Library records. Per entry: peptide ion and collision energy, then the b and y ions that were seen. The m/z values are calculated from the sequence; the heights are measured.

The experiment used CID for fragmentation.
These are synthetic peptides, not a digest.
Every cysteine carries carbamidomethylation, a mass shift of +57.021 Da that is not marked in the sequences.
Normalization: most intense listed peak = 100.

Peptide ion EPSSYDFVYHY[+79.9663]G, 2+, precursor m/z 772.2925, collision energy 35
319.0690: 2 = y2
456.1279: 31 = y3
564.2300: 2 = b5
572.2128: 3 = y8 2+
613.2617: 2 = b10 2+
615.7288: 2 = y9 2+
619.1912: 100 = y4
659.2448: 19 = y10 2+
679.2570: 2 = b6
707.7712: 5 = y11 2+
718.2596: 58 = y5
734.7765: 5 = b11 2+
826.3254: 1 = b7
865.3280: 39 = y6
925.3938: 3 = b8
980.3550: 92 = y7
1088.4572: 1 = b9
1143.4183: 25 = y8
1230.4503: 8 = y9
1317.4824: 4 = y10

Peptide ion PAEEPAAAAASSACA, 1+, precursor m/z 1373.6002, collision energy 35
408.1548: 2 = y4
427.1823: 19 = b4
495.1868: 3 = y5
524.2351: 11 = b5
566.2239: 6 = y6
595.2722: 15 = b6
637.2610: 7 = y7
666.3093: 36 = b7
708.2981: 13 = y8
737.3464: 69 = b8
779.3352: 2 = y9
808.3835: 100 = b9
850.3723: 1 = y10
879.4207: 86 = b10
947.4251: 4 = y11
966.4527: 43 = b11
1053.4847: 42 = b12
1124.5219: 99 = b13
1205.5103: 17 = y13
1284.5525: 89 = b14

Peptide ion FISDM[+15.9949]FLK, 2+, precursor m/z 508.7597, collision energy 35
260.1969: 1 = y2
261.1598: 20 = b2
348.1918: 1 = b3
554.3007: 2 = y4
669.3276: 3 = y5
756.3597: 100 = y6
757.3225: 36 = b6
869.4437: 2 = y7
870.4066: 5 = b7

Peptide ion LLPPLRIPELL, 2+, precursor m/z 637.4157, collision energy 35
227.1754: 2 = b2
471.2813: 2 = y4
515.3264: 2 = b9 2+
524.3317: 100 = y9 2+
571.8684: 6 = b10 2+
580.8737: 1 = y10 2+
803.5502: 1 = b7
950.6033: 1 = y8
1047.6561: 4 = y9